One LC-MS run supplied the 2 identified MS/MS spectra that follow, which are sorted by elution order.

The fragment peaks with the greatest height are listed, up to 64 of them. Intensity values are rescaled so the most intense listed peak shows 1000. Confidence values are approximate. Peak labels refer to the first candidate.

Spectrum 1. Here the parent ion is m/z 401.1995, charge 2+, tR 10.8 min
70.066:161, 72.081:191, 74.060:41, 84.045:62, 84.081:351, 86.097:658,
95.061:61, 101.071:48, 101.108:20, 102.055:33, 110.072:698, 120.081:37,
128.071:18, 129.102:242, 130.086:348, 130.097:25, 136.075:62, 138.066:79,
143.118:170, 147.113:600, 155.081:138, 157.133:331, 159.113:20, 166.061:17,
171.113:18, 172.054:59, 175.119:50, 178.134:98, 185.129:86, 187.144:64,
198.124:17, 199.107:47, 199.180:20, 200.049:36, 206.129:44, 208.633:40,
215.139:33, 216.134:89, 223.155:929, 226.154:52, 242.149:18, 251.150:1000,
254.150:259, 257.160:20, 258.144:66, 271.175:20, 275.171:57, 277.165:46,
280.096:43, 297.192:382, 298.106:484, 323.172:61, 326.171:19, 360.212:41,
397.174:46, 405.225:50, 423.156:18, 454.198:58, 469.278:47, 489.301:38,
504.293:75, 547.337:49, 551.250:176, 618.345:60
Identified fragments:
y1+ +K	147.113
y2+ +C(+47.98)	298.106
y3+ +V	397.174
y4+ +G	454.198
y5+ +P	551.250
b2+ +HL	251.150
b4+ +PG	405.225
b5+ +V	504.293
y1-H2O+	129.102
y1-NH3+	130.086
y2-H2O+	280.096
a2+	223.155
int PG	155.081
int PGV	254.150
immonium P	70.066
immonium V	72.081
immonium K-NH3	84.081
immonium L/I	86.097
immonium K	101.108
immonium H	110.072
Leading candidate: HLPGVC(+47.98)K (prob. 0.90)
Molecular formula: C33H56N10O11S
Theoretical neutral mass: 800.3851 Da
Bond coverage: 5 of 6
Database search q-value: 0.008
Taxon: Homo sapiens
Order not fixed by the main ion series: H1-L2

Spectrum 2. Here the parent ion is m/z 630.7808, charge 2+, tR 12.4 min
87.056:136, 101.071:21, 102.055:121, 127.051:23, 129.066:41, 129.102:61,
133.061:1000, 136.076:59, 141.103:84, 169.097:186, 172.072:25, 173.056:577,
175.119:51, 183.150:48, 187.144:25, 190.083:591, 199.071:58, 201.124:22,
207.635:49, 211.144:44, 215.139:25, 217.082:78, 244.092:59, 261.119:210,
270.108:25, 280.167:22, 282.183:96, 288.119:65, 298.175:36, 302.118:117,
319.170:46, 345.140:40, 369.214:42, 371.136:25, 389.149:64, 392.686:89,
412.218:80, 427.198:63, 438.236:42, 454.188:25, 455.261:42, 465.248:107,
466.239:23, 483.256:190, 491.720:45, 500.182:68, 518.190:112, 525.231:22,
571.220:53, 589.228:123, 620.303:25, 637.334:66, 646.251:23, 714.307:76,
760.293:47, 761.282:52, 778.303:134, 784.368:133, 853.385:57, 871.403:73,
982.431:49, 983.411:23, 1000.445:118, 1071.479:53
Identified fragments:
y1+ +N	133.061
y2+ +G	190.083
y3+ +A	261.119
y8+	778.303
b2+ +AP	169.097
b3+ +I	282.183
b4+ +S	369.214
b5+ +N	483.256
b7+ +PG	637.334
b8+ +M(+15.99)	784.368
b9+ +S	871.403
b10+ +E	1000.445
b11+ +A	1071.479
y2-H2O+	172.072
y2-NH3+	173.056
y3-NH3+	244.092
y8-CH4SO+	714.307
y8-H2O+	760.293
y8-NH3+	761.282
b5-H2O+	465.248
b7-NH3+	620.303
b9-H2O+	853.385
b10-H2O+	982.431
b10-NH3+	983.411
a2+	141.103
a5+	455.261
int AG-CO	101.071
int AG	129.066
int PI-CO	183.150
int SE-H2O	199.071
int IS	201.124
int PI	211.144
int SE	217.082
int SEA-H2O	270.108
int PIS-H2O	280.167
int SEA	288.119
int PIS	298.175
int PGM(+15.99)	302.118
int SEAG	345.140
int PGM(+15.99)S	389.149
int PISN	412.218
int PGM(+15.99)SE	518.190
int PGM(+15.99)SEA	589.228
immonium N	87.056
immonium E	102.055
Leading candidate: APISNPGM(+15.99)SEAGN (prob. 0.99)
Molecular formula: C50H81N15O21S
Theoretical neutral mass: 1259.5452 Da
Bond coverage: 10 of 12
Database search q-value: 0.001
Taxon: Homo sapiens
Peptide ends: one end was not made by the enzyme
Order not fixed by the main ion series: A1-P2, P6-G7

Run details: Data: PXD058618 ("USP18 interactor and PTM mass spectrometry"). The sample was obtained from Homo sapiens. The study asks which features make USP18 specific for deconjugating ISG15, by comparison with its inactive paralog USP41. For mass spectrometry, USP18 was expressed in HEK293T cells, pulled down by FLAG immunoprecipitation (with FLAG-tagged ISG15), and the USP18 gel band was analysed for interactors and post-translational modifications against a control pulldown. Sample conditions: strain: HEK293T; material: cells (immunoprecipitate gel band); extract: anti-FLAG immunoprecipitation. The protein sample was treated with trypsin for digestion. Instrument and fragmentation method: Q Exactive HF, HCD.